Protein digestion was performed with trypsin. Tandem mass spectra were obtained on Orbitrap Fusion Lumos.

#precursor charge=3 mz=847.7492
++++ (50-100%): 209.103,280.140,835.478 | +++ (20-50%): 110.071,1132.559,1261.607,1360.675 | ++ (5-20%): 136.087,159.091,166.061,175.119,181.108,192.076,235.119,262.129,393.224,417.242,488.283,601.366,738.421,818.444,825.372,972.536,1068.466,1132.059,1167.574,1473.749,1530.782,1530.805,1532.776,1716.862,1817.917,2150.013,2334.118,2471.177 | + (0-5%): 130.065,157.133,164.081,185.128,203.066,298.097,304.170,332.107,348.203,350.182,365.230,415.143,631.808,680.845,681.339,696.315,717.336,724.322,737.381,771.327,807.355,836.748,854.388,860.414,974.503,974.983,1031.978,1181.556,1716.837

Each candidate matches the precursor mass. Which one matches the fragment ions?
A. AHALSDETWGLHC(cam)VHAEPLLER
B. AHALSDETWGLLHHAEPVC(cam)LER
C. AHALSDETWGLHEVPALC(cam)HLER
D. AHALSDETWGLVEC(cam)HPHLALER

Choose D, AHALSDETWGLVEC(cam)HPHLALER.

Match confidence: 0.99
Fragment ions:
ion	m/z
y7	835.478
b2	209.103
b3	280.140
y9	1132.559
y10	1261.607
y11	1360.675
imm(H)	110.071
a2	181.108
y8	972.536
y4	488.283
y14	1716.862
y1	175.119
y13	1530.782
y6	738.421
y5	601.366
y3	417.242
imm(W)	159.091
y15	1817.917
b4	393.224
b10	1068.466
HP internal	235.119
b3-H2O	262.129
b8	825.372
y12	1473.749
y7-NH3	818.444
b11	1181.556
y11++	680.845
AL-CO internal	157.133
b7	724.322
C(cam)H internal	298.097
a4	365.230
SD internal	203.066
SDE internal	332.107
PHL internal	348.203
b12-H2O++	631.808
AL internal	185.128
b8-H2O	807.355
y12++	737.381